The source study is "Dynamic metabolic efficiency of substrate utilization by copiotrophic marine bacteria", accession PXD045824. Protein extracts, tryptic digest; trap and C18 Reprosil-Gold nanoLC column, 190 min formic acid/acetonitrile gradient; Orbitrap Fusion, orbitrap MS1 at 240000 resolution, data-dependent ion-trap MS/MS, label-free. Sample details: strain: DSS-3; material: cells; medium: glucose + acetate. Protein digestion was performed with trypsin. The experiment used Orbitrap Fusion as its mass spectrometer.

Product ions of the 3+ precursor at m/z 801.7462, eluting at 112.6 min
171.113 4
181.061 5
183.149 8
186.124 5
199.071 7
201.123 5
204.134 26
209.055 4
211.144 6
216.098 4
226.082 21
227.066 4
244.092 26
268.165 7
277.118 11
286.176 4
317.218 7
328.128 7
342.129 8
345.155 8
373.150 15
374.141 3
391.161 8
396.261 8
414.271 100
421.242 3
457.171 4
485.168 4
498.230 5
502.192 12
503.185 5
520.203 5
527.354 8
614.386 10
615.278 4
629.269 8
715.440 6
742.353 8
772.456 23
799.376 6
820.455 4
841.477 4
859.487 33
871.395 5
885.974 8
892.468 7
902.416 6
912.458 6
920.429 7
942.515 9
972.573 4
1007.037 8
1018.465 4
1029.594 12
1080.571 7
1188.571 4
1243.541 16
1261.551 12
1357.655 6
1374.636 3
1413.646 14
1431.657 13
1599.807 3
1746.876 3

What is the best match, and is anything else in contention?
ENFEIMRPEDIGLSGTSLPLGK
Confidence: 0.99

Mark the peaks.
171.113 (int IG) | 183.149 (int LP-CO) | 186.124 (y2-H2O) | 201.123 (int LS) | 204.134 (y2) | 211.144 (int LP) | 216.098 (a2) | 226.082 (b2-H2O) | 227.066 (b2-NH3) | 244.092 (b2) | 268.165 (int PLG) | 277.118 (int FE) | 317.218 (y3) | 342.129 (int PED) | 373.150 (b3-H2O) | 391.161 (b3) | 396.261 (y4-H2O) | 414.271 (y4) | 421.242 (y9-H2O++) | 498.230 (int RPED) | 502.192 (b4-H2O) | 520.203 (b4) | 527.354 (y5) | 614.386 (y6) | 615.278 (b5-H2O) | 715.440 (y7) | 772.456 (y8) | 820.455 (y16++) | 841.477 (y9-H2O) | 859.487 (y9) | 885.974 (y17++) | 902.416 (b7-H2O) | 920.429 (b7) | 942.515 (y18++) | 972.573 (y10) | 1007.037 (y19++) | 1029.594 (y11) | 1080.571 (y20++) | 1243.541 (b10-H2O) | 1261.551 (b10) | 1374.636 (b11) | 1413.646 (b12-H2O) | 1431.657 (b12)

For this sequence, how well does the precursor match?
Taking 801.7457 as the calculated m/z, the error equals +0.7 ppm.

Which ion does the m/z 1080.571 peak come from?
m/z 1080.571 is assigned as y20++, that is, the last 20 residues (FEIMRPEDIGLSGTSLPLGK), charge 2+.

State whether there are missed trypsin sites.
No, none.